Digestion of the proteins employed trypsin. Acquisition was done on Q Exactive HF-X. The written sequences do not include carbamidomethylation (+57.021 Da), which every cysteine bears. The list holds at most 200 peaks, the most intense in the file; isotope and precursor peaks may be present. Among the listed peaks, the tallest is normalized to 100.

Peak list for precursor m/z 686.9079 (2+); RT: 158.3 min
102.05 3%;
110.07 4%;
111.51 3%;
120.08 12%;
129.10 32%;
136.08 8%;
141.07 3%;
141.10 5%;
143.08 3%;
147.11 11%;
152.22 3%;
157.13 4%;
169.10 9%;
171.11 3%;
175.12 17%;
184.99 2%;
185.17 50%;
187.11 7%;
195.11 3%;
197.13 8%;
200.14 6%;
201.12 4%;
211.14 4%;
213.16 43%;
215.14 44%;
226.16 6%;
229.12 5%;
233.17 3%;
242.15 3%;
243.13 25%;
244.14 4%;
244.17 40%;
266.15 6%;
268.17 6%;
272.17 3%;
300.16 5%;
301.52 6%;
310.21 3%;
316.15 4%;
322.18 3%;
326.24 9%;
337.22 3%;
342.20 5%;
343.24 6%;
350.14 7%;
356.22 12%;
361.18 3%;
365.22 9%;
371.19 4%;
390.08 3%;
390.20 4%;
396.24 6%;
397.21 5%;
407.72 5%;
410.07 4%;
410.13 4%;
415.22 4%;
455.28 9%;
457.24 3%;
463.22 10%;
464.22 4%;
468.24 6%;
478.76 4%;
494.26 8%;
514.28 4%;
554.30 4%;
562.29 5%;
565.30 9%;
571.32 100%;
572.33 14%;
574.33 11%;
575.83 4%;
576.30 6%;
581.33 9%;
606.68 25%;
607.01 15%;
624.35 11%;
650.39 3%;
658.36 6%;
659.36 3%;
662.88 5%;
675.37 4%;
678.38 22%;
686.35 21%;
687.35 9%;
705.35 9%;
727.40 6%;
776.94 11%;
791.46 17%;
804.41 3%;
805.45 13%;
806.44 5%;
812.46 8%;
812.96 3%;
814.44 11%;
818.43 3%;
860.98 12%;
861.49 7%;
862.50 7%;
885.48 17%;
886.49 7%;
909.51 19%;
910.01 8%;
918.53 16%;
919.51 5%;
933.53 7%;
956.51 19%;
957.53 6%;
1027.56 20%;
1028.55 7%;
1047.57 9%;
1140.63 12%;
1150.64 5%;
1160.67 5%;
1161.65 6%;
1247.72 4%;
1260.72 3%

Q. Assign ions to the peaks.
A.
102.05,E immonium
120.08,F immonium
129.10,y1-18
147.11,y1
185.17,a2
213.16,b2
226.16,y2-18
244.17,y2
310.21,int. IVP
316.15,int. SDI
326.24,b3
342.20,int. VLE
343.24,y3
350.14,int. FSD
356.22,int. LEL
390.20,int. ELF
415.22,int. SDIV
455.28,b4
463.22,int. LFSD
464.22,int. LFSD+i
658.36,y6
659.36,y6+i
678.38,prec-17^2
805.45,y7
918.53,y8
1047.57,y9
1160.67,y10

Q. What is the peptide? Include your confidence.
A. LVLELFSDIVPK (0.99)
Another precursor seems to contribute: ELPPAVEALLAAAKDPIADR [z=3] - y1 175.12, b2 243.13, y3 361.18, y5 571.32, y6 686.35, y7 814.44, y8 885.48, y9 956.51, y10 1027.56, y11 1140.63